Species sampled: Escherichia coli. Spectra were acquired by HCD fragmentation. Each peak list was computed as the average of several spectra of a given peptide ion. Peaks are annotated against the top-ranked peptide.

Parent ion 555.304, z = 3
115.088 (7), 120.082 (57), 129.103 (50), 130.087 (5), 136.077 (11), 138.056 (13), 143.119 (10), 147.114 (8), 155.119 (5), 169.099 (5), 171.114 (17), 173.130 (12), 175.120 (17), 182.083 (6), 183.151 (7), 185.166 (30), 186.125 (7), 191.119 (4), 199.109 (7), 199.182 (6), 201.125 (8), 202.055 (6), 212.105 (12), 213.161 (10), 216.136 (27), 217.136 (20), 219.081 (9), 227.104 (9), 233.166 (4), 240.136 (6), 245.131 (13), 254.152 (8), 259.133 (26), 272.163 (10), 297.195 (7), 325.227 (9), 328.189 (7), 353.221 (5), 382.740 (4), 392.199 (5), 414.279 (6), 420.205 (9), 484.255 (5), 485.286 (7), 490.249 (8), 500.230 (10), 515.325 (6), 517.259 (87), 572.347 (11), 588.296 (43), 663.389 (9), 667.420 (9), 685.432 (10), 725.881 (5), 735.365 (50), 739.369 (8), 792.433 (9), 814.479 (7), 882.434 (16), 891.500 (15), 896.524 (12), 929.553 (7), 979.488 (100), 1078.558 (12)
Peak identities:
120.08: F immonium
143.12: a2
169.10: int(AP)
171.11: b2
173.13: int(TV-CO)
175.12: y1
201.13: int(TV)
212.11: int(PN)
216.14: int(SK)
217.14: int(PF-CO)
245.13: int(PF)
254.15: b3-H2O
259.13: y4²⁺
272.16: b3
325.23: int(KVP)
353.22: b4-H2O
382.74: b8-H2O²⁺
392.20: int(PFF)
414.28: int(VSKV)
420.21: y3
490.25: y8²⁺
500.23: y4-NH3
517.26: y4
588.30: y5
667.42: b7-H2O
685.43: b7
735.37: y6
882.43: y7
929.55: b9
979.49: y8
1078.56: y9
ID: LGTVSKVPFFAPNMR
Probability: 99%
Modified residues: none
Calculated monoisotopic mass: 1662.8916 Da
Matched intensity: 67%
Bonds covered: 10 of 14
Order not fixed by the main ion series: L1-G2, V4-K6, N13-M14